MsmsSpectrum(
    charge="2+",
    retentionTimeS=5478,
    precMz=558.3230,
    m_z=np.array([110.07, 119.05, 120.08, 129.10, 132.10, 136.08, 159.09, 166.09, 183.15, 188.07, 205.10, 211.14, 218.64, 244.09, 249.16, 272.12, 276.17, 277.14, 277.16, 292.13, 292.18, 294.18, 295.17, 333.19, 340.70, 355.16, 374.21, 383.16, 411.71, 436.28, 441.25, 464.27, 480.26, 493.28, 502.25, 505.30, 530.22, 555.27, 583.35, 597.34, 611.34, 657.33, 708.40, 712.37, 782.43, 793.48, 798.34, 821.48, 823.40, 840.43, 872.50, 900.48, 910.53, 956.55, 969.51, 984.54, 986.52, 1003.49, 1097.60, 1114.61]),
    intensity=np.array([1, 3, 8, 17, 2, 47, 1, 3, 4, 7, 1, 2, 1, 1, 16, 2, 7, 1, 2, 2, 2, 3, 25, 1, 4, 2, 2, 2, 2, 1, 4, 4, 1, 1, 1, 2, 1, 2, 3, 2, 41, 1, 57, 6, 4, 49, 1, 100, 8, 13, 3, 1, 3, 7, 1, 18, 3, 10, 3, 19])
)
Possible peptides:
1. HRAVFPIYL | 99%
Molecular formula: C55H82N14O11
Monoisotopic mass: 1114.6287 Da
Intensity explained: 69%
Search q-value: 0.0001
Organism: Homo sapiens
Order not shown by the fragments: H1-V4
Fragment annotation: 110.07 = H immonium, 120.08 = F immonium, 132.10 = y1, 136.08 = Y immonium, 183.15 = int. PI-CO, 211.14 = int. PI, 277.14 = b2-NH3, 295.17 = y2, 374.21 = int. PIY, 436.28 = a4, 464.27 = b4, 505.30 = y4, 583.35 = a5, 611.34 = b5, 708.40 = b6, 793.48 = a7, 821.48 = b7, 956.55 = a8, 984.54 = b8
Further peaks fit a co-eluting peptide: LYQDGVFKF (2+), giving 166.09 = y1, 277.16 = b2, 294.18 = y2, 441.25 = y3, 597.34 = y5, 712.37 = y6, 823.40 = b7, 840.43 = y7, 1003.49 = y8

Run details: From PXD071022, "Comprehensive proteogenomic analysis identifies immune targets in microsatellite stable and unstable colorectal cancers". The biological material was derived from Homo sapiens. Sample details: material: primary tumor tissue (colon); clinical group: colorectal adenocarcinoma; extract: HLA class I peptides (W6/32 immunoprecipitation). Measurement was carried out with no protease digestion. Mass spectrometer used: Orbitrap Ascend.